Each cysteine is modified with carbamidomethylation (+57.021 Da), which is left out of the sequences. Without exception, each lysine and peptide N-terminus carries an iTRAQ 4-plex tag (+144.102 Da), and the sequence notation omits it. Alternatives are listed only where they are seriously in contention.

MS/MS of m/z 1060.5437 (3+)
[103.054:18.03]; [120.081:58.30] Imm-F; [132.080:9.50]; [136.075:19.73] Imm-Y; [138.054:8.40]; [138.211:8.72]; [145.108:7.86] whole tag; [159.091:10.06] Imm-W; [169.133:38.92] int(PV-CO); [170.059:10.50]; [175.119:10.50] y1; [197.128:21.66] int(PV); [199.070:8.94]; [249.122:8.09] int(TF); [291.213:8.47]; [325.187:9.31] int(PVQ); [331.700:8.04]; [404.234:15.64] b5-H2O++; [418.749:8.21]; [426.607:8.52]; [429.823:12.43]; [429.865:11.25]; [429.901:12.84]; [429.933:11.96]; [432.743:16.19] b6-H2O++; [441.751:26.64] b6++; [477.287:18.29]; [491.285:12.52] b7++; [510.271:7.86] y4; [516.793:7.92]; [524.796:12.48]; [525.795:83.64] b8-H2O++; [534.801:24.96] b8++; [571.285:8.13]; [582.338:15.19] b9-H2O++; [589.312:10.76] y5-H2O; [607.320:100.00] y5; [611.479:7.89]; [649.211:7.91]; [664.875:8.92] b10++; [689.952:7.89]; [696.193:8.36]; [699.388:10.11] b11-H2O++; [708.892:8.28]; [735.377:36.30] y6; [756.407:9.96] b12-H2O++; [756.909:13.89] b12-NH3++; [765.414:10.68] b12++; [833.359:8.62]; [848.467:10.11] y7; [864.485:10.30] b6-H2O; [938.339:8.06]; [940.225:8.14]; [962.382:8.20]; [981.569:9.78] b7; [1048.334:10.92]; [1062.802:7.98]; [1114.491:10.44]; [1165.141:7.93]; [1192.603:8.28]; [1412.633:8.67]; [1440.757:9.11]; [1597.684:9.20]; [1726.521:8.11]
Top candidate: KASYSGVSLFSNPVQYWEIQPSTFR, probability 90%
PTMs: only the fixed ones
Formula: C142[13C]6H219N35[15N]2O41
Calculated monoisotopic mass: 3178.6331 Da
Precursor error: -7.5 ppm
Backbone bonds with an ion: 10 of 24
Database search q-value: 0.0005
Taxon: Homo sapiens

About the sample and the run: Sample: Homo sapiens. Conditions of this sample: material: brain vessel tissue; groups in itraq mix: control and three intracranial aneurysm subgroups (pooled). Protein cleavage by trypsin. The instrument in this experiment was LTQ Orbitrap; ions were fragmented by HCD.